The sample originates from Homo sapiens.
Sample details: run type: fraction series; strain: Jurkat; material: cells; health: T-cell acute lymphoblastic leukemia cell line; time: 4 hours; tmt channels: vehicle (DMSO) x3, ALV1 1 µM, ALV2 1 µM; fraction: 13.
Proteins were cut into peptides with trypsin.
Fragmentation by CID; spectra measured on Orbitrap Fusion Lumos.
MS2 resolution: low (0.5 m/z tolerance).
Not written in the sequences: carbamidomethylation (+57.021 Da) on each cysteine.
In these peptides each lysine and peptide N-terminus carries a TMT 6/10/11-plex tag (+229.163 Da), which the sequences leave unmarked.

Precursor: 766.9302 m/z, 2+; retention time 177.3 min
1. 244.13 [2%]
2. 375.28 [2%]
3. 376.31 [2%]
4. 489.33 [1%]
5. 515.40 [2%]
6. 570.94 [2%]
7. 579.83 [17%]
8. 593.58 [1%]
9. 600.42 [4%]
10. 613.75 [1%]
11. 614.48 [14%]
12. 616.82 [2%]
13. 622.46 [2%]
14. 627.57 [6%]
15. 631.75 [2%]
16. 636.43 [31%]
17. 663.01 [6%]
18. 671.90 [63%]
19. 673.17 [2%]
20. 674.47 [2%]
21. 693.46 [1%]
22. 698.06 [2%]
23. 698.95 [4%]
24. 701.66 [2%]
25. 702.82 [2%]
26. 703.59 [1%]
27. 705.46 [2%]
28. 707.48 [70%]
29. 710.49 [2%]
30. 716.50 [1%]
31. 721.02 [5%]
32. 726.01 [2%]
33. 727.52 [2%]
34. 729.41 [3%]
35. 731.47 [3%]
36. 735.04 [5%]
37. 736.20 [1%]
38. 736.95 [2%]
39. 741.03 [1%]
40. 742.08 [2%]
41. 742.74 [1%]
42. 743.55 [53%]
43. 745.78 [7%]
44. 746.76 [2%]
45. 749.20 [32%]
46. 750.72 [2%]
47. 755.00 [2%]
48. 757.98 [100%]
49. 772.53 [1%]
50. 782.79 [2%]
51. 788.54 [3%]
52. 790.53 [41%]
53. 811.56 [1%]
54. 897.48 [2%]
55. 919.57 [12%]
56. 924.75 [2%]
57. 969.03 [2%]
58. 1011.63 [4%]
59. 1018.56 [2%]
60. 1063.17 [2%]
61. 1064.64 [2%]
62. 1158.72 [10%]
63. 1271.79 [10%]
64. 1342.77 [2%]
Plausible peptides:
1) VSVVEPGNFIAAT (very high)
Molecular formula: C67[13C]4H114N15[15N]O21
Monoisotopic mass: 1531.8449 Da
Intensity explained: 50%
Bonds covered: 8 of 12
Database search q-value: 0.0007
Organism: Homo sapiens
Residues the ladder does not order: V1-V3, P6-G7, A12-T13
Explained peaks:
ion	m/z
y3-H2O	244.13
y4	375.28
b3	515.40
b4	614.48
y6	636.43
b5	743.55
precursor-H2O++	757.98
y8	790.53
b7	897.48
y9	919.57
b8	1011.63
y10	1018.56
b9	1158.72
b10	1271.79
b11	1342.77